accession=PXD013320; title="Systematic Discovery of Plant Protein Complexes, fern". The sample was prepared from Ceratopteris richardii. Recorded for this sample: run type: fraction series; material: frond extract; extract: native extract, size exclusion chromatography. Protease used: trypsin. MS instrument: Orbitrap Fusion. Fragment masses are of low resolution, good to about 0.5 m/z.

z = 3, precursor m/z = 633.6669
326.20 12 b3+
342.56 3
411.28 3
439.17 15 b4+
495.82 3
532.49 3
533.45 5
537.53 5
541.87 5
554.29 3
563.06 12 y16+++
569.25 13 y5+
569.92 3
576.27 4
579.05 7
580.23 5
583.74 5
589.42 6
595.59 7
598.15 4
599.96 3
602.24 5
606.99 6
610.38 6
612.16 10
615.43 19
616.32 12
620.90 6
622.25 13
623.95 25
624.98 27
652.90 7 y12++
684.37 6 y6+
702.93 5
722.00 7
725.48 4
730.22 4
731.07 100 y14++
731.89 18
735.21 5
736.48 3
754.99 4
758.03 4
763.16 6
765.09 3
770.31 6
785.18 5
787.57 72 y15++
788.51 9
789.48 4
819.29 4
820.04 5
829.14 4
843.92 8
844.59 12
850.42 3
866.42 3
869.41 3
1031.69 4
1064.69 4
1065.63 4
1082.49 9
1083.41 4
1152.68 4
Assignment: DPILGVTTAYLADTHPSK
Match confidence: 0.99
Modifications: none | Formula: C85H135N21O28 | Calculated monoisotopic mass: 1897.9785 Da | Order not shown by the fragments: D1-P2, G5-V6, T7-A12, T14-K18